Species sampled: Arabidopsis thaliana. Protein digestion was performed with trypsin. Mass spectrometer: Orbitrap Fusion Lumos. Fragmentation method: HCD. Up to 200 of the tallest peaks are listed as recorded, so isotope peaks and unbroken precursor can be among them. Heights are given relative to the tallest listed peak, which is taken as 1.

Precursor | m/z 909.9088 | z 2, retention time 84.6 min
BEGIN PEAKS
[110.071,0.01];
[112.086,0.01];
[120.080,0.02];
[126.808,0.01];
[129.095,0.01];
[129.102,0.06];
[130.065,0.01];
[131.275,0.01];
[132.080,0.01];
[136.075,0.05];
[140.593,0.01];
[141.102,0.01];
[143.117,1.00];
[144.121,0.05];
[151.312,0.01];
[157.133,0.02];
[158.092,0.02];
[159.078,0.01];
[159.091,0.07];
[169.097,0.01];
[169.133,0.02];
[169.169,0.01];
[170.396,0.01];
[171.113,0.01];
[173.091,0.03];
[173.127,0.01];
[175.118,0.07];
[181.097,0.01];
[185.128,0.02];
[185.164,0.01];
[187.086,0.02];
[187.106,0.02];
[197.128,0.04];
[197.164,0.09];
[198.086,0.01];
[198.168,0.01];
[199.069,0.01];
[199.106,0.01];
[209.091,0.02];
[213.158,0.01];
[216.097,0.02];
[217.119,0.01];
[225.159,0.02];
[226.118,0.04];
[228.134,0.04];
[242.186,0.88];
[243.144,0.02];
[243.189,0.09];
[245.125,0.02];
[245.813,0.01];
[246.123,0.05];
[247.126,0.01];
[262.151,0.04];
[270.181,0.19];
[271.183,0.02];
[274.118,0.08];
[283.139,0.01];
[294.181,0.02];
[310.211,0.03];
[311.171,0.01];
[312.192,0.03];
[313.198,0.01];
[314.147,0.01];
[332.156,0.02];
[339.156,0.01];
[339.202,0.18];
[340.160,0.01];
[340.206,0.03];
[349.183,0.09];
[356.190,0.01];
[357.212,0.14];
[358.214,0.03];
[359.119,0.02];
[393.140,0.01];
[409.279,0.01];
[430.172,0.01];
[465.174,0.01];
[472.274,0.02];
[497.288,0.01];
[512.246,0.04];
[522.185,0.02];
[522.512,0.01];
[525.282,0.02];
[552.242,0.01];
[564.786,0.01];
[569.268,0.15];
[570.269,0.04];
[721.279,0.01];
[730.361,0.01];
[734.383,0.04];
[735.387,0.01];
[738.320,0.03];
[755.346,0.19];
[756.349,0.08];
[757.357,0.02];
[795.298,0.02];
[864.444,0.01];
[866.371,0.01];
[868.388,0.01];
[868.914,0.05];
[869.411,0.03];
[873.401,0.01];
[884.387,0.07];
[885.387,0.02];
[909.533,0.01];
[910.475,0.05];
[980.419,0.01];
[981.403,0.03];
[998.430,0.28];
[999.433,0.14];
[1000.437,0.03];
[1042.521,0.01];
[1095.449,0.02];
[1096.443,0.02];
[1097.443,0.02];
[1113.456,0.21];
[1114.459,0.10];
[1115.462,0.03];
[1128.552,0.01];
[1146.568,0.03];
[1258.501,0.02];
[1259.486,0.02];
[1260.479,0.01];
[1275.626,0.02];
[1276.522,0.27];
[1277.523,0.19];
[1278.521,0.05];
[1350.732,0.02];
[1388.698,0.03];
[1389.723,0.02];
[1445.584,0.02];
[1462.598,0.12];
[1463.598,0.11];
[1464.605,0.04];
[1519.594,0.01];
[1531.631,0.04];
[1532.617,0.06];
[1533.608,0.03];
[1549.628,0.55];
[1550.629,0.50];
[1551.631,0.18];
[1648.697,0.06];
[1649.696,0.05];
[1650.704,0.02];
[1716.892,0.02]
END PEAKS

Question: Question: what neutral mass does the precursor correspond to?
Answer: Applying (m/z − 1.00728) × 2 yields 1817.803 Da.

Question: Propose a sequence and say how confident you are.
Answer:
  (cam)-LVSWYDNEWGYSSR (prob. 85%)
  none of these (prob. 15%)

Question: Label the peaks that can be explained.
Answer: 175.118 [y1+] | 262.151 [y2+] | 349.183 [y3+] | 512.246 [y4+] | 569.268 [y5+] | 755.346 [y6+] | 884.387 [y7+] | 998.430 [y8+] | 1113.456 [y9+] | 1276.522 [y10+] | 1462.598 [y11+] | 1549.628 [y12+] | 1648.697 [y13+] | 171.113 [b1+] | 270.181 [b2+] | 357.212 [b3+] | 158.092 [y1-NH3+] | 245.125 [y2-NH3+] | 332.156 [y3-NH3+] | 552.242 [y5-NH3+] | 738.320 [y6-NH3+] | 866.371 [y7-H2O+] | 980.419 [y8-H2O+] | 981.403 [y8-NH3+] | 1095.449 [y9-H2O+] | 1258.501 [y10-H2O+] | 1259.486 [y10-NH3+] | 1445.584 [y11-NH3+] | 1531.631 [y12-H2O+] | 1532.617 [y12-NH3+] | 339.202 [b3-H2O+] | 525.282 [b4-H2O+] | 143.117 [a1+] | 242.186 [a2+] | 169.097 [internal-VS-H2O] | 187.106 [internal-VS] | 246.123 [internal-SW-CO] | 274.118 [internal-SW] | 359.119 [internal-DNE] | 393.140 [internal-YDN] | 430.172 [internal-NEW] | 465.174 [internal-WYD] | 522.185 [internal-YDNE] | 112.086 [imm(R-NH3)] | 136.075 [imm(Y)] | 159.091 [imm(W)] | 144.121 [a1+ 13C] | 243.189 [a2+ 13C] | 247.126 [internal-SW-CO 13C] | 271.183 [b2+ 13C] | 340.206 [b3-H2O+ 13C] | 358.214 [b3+ 13C] | 570.269 [y5+ 13C] | 756.349 [y6+ 13C] | 757.357 [y6+ 13C2] | 885.387 [y7+ 13C] | 999.433 [y8+ 13C] | 1000.437 [y8+ 13C2] | 1096.443 [y9-H2O+ 13C] | 1097.443 [y9-H2O+ 13C2] | 1114.459 [y9+ 13C] | 1115.462 [y9+ 13C2] | 1260.479 [y10-NH3+ 13C] | 1277.523 [y10+ 13C] | 1278.521 [y10+ 13C2] | 1463.598 [y11+ 13C] | 1464.605 [y11+ 13C2] | 1533.608 [y12-NH3+ 13C] | 1550.629 [y12+ 13C] | 1551.631 [y12+ 13C2] | 1649.696 [y13+ 13C] | 1650.704 [y13+ 13C2]